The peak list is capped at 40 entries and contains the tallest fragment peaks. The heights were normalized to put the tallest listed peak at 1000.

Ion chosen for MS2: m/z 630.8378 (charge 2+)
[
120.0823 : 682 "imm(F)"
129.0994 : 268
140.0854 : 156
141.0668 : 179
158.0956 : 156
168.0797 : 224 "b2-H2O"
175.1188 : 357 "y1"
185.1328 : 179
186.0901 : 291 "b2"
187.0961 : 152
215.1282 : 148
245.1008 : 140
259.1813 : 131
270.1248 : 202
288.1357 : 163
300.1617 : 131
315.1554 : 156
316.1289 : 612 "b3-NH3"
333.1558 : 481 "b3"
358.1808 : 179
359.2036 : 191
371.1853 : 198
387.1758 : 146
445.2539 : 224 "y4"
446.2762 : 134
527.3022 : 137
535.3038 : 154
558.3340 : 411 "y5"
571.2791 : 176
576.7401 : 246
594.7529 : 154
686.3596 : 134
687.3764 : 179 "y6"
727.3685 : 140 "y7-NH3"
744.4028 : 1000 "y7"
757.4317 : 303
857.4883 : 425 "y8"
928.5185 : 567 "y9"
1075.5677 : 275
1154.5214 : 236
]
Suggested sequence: QGFALGEIAAQR, 99%
Formula: C55H89N17O17 | Monoisotopic mass: 1259.6622 Da | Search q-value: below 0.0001 | Source protein: Coenzyme A biosynthesis bifunctional protein CoaBC (coaBC, Q8NQ44)

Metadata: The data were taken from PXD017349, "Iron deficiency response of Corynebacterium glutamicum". Sample: Corynebacterium glutamicum ATCC 13032. The proteins underwent trypsin digestion. Acquisition instrument: TripleTOF 6600.